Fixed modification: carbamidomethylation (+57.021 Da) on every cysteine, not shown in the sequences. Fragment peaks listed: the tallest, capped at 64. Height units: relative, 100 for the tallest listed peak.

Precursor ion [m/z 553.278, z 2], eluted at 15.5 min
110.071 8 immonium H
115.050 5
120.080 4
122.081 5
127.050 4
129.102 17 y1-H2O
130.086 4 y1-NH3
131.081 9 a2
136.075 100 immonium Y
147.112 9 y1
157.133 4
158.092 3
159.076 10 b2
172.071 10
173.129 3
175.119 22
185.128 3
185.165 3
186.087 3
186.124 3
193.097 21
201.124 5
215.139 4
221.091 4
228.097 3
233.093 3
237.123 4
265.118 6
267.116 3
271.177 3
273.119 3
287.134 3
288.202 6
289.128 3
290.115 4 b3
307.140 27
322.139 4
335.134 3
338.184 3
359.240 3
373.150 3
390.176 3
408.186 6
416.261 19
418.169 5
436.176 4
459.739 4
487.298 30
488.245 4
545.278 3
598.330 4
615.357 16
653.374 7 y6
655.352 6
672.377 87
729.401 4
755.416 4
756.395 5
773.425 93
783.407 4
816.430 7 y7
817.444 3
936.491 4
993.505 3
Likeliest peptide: SAMYAANHLK - probable, 90%
Mods: none
Formula: C48H76N14O14S
Explained intensity: 26%

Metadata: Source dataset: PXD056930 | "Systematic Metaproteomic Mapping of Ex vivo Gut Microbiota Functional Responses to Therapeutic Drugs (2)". Conditions of this sample: organism: human gut metagenome; material: feces (ex vivo cultured gut microbiota). The proteins underwent trypsin digestion. Precursors were fragmented using HCD; instrument: Orbitrap Exploris 480.